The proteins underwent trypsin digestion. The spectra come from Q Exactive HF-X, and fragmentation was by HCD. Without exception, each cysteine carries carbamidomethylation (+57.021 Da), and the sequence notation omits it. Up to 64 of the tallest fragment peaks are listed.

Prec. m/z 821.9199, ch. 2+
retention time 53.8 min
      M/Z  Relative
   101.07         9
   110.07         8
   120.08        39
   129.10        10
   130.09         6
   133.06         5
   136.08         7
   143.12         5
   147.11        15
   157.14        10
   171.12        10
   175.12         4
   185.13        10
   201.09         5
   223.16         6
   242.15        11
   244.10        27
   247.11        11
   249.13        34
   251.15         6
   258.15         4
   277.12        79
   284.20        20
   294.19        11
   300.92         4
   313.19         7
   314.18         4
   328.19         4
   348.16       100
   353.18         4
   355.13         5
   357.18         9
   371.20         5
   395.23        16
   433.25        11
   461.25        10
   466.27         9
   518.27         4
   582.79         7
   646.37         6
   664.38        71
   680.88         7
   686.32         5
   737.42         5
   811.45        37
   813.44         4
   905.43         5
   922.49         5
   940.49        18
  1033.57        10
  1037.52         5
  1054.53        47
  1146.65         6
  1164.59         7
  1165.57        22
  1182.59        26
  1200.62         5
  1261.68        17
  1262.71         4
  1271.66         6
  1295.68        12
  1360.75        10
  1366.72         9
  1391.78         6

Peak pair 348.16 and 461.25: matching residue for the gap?
Delta = 113.09; match: leucine or isoleucine (L/I) (residue mass 113.08).

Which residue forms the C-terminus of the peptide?
Lysine (K)

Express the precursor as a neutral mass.
By the relation M = (m/z − 1.00728) × 2, M is 1641.825 Da.

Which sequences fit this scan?
FEALQNEFPTATFK (99%)

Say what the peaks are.
348.16: b(3)
277.12: b(2)
664.38: y(6)
1054.53: y(9)
120.08: imm(F)
811.45: y(7)
249.13: a(2)
244.10: internal NE
1182.59: y(10)
1165.57: y(10)-NH3
940.49: y(8)
395.23: y(3)
147.11: y(1)
1295.68: y(11)
433.25: a(4)
242.15: internal LQ
294.19: y(2)
185.13: internal AL
157.14: internal AL-CO
461.25: b(4)
129.10: y(1)-H2O
1366.72: y(12)
101.07: imm(Q)
466.27: y(4)
582.79: y(10)-H2O(2+)
313.19: internal ALQ
1164.59: y(10)-H2O
130.09: y(1)-NH3
646.37: y(6)-H2O
922.49: y(8)-H2O
201.09: internal EA
686.32: b(6)-NH3
371.20: internal PTAT
1037.52: y(9)-NH3
518.27: internal PTATF
314.18: internal EAL
Apparently also in the isolation window: GIIVDIDQTVDSIKK (2+, m/z 822.47): b(2) 171.12, b(3) 284.20, y(9) 1033.57, y(10) 1146.65, y(11) 1261.68, y(12) 1360.75